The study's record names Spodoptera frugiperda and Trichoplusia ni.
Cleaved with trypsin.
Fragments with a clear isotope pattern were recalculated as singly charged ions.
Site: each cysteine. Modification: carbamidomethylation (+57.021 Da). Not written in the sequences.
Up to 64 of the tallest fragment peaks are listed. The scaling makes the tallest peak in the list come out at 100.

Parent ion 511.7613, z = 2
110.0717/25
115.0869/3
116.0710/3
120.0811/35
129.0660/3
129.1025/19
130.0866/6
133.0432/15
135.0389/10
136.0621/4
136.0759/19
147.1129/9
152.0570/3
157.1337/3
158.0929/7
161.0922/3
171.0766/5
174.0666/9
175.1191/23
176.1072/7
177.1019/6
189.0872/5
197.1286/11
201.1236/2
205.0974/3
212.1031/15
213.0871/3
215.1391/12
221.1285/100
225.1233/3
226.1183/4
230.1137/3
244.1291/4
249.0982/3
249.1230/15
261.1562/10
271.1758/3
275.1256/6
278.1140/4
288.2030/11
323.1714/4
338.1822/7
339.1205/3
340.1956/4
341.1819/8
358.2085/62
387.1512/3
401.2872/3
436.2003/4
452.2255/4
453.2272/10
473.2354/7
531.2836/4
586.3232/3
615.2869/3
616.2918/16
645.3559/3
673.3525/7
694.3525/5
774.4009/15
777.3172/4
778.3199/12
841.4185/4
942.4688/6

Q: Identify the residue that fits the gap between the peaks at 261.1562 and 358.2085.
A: The gap equals 97.0523 and corresponds to proline (P), which has a residue mass of 97.0528.

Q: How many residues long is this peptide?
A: The peptide is 9 residues long.

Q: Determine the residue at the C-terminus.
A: Residue: lysine (K).

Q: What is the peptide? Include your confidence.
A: TFTSIDPNK
P(correct): 0.99

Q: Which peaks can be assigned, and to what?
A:
- 120.0811: Imm-F
- 129.1025: y_1-H2O
- 130.0866: y_1-NH3
- 147.1129: y_1
- 161.0922: int(TS-CO)
- 171.0766: int(TS-H2O)
- 189.0872: int(TS)
- 201.1236: int(SI)
- 212.1031: int(PN)
- 213.0871: int(DP)
- 221.1285: a_2
- 244.1291: y_2-NH3
- 249.1230: b_2
- 261.1562: y_2
- 340.1956: y_3-H2O
- 341.1819: y_3-NH3
- 358.2085: y_3
- 473.2354: y_4
- 586.3232: y_5
- 673.3525: y_6
- 774.4009: y_7

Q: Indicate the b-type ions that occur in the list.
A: b2.